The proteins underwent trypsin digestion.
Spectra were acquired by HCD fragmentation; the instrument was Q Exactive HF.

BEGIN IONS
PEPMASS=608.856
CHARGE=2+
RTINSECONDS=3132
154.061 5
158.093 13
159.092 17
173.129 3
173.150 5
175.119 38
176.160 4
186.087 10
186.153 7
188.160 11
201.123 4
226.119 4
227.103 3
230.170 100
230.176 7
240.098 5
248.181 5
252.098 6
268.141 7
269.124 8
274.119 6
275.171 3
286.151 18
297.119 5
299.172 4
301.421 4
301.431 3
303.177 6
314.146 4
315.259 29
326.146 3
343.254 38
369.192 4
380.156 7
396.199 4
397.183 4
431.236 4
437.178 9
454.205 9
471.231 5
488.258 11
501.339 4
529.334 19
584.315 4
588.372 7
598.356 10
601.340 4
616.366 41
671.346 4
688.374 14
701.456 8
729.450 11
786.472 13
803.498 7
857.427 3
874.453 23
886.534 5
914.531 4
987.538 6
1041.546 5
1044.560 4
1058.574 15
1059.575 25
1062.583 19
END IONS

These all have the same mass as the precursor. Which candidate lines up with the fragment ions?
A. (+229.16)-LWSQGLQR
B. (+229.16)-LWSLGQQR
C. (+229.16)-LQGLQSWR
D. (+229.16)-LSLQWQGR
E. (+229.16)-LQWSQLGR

B fits best. The number of matched b and y ions is 9 for A, 13 for B, 3 for C, 3 for D and 3 for E.

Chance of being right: 99%
Marked peaks: {"230.170": "cleaved tag", "616.366": "b3", "343.254": "b1", "175.119": "y1", "315.259": "a1", "874.453": "y7", "529.334": "b2", "286.151": "y2-NH3", "159.092": "immonium W", "688.374": "y6", "786.472": "b5", "158.093": "y1-NH3", "488.258": "y4", "729.450": "b4", "186.087": "int(GQ)", "598.356": "b3-H2O", "701.456": "a4", "588.372": "a3", "274.119": "int(WS)", "303.177": "y2", "471.231": "y4-NH3", "886.534": "a6", "299.172": "int(LGQ)", "601.340": "y5", "914.531": "b6", "314.146": "int(GQQ)", "201.123": "int(SL)", "501.339": "a2", "671.346": "y6-NH3", "431.236": "y3", "584.315": "y5-NH3", "173.129": "int(SL-CO)", "857.427": "y7-NH3"}